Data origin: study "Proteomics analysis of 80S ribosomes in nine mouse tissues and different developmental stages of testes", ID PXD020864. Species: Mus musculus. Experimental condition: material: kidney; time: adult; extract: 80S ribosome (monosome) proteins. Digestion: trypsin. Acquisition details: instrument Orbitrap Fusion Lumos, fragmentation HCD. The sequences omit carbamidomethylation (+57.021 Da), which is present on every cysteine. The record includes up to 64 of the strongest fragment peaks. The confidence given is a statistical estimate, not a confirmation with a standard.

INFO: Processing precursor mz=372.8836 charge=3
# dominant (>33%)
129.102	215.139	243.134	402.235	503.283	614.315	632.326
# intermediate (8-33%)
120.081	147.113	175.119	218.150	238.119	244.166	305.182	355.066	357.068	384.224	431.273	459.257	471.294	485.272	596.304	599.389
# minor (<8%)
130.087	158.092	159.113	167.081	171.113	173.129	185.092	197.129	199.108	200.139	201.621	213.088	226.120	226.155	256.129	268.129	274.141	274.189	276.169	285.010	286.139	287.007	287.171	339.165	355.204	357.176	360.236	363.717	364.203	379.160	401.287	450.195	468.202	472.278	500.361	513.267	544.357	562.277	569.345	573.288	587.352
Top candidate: DKESLLAGKR
Confidence in the match: 0.85
Also possible: none close
Elemental formula: C47H85N15O16
Calculated monoisotopic mass: 1115.6299 Da
Mass error: -0.8 ppm
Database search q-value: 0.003
Observed mass: 1115.629 Da
Order not shown by the fragments: D1-L5, G8-K9
Peaks accounted for: 175.119 [y1], 360.236 [y3], 431.273 [y4], 544.357 [y5], 573.288 [b5], 158.092 [y1-NH3], 226.120 [b2-H2O]